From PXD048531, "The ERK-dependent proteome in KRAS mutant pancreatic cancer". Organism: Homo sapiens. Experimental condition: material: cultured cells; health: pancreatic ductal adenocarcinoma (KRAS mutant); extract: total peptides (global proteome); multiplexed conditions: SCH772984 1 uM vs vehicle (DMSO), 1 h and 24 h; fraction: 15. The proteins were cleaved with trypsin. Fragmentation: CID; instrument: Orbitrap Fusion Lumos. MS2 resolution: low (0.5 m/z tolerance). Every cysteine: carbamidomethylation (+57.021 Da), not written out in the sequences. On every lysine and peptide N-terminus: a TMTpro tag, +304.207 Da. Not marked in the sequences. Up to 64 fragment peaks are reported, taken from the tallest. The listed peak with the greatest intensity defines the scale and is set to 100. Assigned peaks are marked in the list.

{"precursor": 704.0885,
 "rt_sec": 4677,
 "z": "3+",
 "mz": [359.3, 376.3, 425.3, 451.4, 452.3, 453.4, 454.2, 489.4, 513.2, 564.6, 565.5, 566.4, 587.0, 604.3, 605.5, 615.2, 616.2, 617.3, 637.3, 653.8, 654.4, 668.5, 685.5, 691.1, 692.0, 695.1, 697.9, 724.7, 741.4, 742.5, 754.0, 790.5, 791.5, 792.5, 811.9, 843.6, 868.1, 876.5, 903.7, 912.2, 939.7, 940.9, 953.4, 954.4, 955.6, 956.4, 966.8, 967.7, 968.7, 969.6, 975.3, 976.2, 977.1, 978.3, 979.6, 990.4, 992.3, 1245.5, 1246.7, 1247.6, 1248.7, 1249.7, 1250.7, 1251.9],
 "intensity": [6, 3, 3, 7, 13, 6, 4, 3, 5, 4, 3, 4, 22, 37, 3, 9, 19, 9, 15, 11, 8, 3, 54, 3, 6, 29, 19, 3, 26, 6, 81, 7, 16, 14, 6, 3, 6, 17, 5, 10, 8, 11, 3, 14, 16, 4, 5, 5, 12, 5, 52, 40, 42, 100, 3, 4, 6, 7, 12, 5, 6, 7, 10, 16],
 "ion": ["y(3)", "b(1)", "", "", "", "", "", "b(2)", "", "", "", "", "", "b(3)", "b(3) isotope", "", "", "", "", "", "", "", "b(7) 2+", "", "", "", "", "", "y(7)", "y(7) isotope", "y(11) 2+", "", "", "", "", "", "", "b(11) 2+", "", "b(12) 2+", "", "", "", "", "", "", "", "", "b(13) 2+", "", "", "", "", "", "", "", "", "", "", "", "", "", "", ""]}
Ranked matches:
#1 ALDLGYKPGVEAIR - 0.99
Chemical formula: C84[13C]14H162N20[15N]4O26
Calculated monoisotopic mass: 2109.2443 Da
Explained intensity: 29%
Taxon: Homo sapiens
Measured neutral mass: 2109.244 Da
Order not fixed by the main ion series: L4-K7, P8-E11